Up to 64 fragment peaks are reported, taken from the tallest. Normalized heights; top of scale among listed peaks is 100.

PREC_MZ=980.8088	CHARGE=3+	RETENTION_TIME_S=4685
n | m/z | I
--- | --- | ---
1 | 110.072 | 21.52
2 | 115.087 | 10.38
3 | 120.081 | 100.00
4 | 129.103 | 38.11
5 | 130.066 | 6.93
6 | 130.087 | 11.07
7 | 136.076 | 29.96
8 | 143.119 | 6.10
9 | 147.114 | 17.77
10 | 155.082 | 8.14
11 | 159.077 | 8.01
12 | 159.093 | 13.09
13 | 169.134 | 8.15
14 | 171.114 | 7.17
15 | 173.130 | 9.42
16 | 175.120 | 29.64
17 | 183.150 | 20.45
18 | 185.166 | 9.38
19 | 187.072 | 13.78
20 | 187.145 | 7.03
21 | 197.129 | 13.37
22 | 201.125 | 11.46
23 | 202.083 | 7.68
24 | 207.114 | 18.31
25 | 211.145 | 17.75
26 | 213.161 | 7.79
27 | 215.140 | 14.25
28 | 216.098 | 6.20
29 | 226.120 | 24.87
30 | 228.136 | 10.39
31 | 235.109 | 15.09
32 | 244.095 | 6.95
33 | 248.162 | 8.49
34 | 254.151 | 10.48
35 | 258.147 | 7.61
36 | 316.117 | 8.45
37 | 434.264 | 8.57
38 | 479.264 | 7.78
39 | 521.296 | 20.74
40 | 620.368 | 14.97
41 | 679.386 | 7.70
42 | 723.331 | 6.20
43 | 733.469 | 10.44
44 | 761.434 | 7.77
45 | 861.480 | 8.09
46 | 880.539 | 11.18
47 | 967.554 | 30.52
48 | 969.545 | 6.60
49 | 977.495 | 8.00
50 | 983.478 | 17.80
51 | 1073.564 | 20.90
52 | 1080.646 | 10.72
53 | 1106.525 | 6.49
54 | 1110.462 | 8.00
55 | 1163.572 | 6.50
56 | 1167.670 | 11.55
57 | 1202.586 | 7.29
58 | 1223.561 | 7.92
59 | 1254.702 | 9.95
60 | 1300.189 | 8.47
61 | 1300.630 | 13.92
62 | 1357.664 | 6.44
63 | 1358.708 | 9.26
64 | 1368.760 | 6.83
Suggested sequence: FSGSDEEKTEIDSFNSSLFSLVSSVTK (confidence 0.99)
Modifications: none
Elemental formula: C128H198N30O49
Calculated monoisotopic mass: 2939.3924 Da
Mass error: +4.1 ppm
Matched intensity: 39%
Cleavages seen: 13 of 26
Order taken from the database: F1-S2, G3-E10, D12-F14, F19-L21, S24-V25
Explained peaks:
m/z 120.081: F immonium
m/z 129.103: y1-H2O
m/z 130.087: y1-NH3
m/z 147.114: y1
m/z 207.114: a2
m/z 235.109: b2
m/z 248.162: y2
m/z 434.264: y4
m/z 521.296: y5
m/z 620.368: y6
m/z 967.554: y9
m/z 1080.646: y10
m/z 1110.462: b10
m/z 1167.670: y11
m/z 1223.561: b11
m/z 1254.702: y12
m/z 1368.760: y13

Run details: Digest: trypsin. Fragmentation: HCD.